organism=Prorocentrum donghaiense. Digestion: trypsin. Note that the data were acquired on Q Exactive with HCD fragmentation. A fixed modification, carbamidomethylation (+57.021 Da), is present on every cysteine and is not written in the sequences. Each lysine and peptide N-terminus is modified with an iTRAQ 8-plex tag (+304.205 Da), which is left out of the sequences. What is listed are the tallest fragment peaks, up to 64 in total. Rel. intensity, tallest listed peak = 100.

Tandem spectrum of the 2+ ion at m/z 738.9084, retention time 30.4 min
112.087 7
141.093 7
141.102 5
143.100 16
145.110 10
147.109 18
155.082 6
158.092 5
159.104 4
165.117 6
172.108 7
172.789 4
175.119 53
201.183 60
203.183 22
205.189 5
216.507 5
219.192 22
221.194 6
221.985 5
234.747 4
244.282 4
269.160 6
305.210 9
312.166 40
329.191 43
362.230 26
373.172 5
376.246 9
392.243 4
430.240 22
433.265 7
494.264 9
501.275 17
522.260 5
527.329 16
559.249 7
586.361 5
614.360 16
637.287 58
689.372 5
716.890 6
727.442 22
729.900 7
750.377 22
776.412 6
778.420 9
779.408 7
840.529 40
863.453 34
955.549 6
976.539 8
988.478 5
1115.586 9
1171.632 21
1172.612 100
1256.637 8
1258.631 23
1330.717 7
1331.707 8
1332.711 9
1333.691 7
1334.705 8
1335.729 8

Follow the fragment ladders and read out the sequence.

The neutral mass of the precursor (m/z 738.9084, 2+) is 1475.802 Da.

y series | from C-terminus | start H2O + H+ (19.018):
y1 175.119: +156.101 = R
y3 329.191: +154.072 = tentatively G + P, order unknown
y4 430.240: +101.049 = T
y5 501.275: +71.035 = A
y6 614.360: +113.085 = L/I
y7 727.442: +113.082 = L/I
y8 840.529: +113.087 = L/I
y9 955.549: +115.020 = D
y10 1115.586: +160.037 = C(+57.02)
Last y -> MH+ (whole peptide): 361.22 = G with the terminal +304.21

b ladder as read from the N-terminus, with a proton (1.007) as the base:
b1 362.230: +361.223 = G with the terminal +304.21
b2 522.260: +160.030 = C(+57.02)
b3 637.287: +115.027 = D
b4 750.377: +113.090 = L/I
b5 863.453: +113.076 = L/I
b6 976.539: +113.086 = L/I

Sequence with mass gaps: GCDLLLAT[154.072 Da]R. L = Leu or Ile.

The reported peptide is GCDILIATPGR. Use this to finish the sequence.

Gap 154.072 -> PG (154.074)
The whole peptide comes to 1475.807 Da, against 1475.802 measured.

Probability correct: 99%
Annotation: {"y1": 175.119, "y3": 329.191, "y4": 430.240, "y5": 501.275, "y6": 614.360, "y7": 727.442, "y8": 840.529, "y9": 955.549, "y10": 1115.586, "b1": 362.230, "b2": 522.260, "b3": 637.287, "b4": 750.377, "b5": 863.453, "b6": 976.539, "y1-NH3": 158.092, "y3-NH3": 312.166, "a2": 494.264, "p-H2O^2": 729.900, "internal PG": 155.082, "R-NH3 immonium": 112.087, "cleaved tag": 305.210}